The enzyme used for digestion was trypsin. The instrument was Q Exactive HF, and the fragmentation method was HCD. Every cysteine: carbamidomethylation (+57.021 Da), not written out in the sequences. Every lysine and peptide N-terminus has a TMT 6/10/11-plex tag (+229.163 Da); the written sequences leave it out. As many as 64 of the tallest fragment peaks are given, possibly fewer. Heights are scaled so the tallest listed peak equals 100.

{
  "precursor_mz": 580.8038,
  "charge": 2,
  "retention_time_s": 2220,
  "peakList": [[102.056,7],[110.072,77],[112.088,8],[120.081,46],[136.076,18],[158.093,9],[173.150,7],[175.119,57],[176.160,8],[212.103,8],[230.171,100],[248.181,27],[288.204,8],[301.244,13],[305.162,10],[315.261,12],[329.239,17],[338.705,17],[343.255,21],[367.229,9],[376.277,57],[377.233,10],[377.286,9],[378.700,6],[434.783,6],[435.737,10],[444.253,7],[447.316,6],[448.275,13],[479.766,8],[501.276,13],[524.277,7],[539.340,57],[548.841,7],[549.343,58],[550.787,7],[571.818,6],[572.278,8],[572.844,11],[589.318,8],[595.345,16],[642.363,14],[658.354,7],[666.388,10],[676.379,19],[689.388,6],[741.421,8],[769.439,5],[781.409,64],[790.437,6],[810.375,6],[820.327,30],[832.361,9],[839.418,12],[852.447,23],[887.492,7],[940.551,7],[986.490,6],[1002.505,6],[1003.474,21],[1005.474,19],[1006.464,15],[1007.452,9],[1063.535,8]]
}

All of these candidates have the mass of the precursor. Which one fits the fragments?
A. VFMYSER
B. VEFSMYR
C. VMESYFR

Choice C (VMESYFR). For the b and y ions, the match counts are 4 for A, 4 for B and 7 for C.

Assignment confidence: probable
Ion assignments: 102.056 = Imm-E, 112.088 = Imm-R-17, 120.081 = Imm-F, 136.076 = Imm-Y, 158.093 = y1-17, 175.119 = y1, 230.171 = cleaved tag, 301.244 = a1, 305.162 = y2-17, 329.239 = b1, 572.278 = y4, 589.318 = b3, 658.354 = b4-18, 832.361 = y6, 839.418 = b5, 986.490 = b6
Probably co-isolated: FAFADAPNHYK/3 at m/z 580.32, with 376.277 = y1, 448.275 = b2, 539.340 = y2, 595.345 = b3, 781.409 = b5, 790.437 = y4, 852.447 = b6, 887.492 = y5, 1063.535 = b8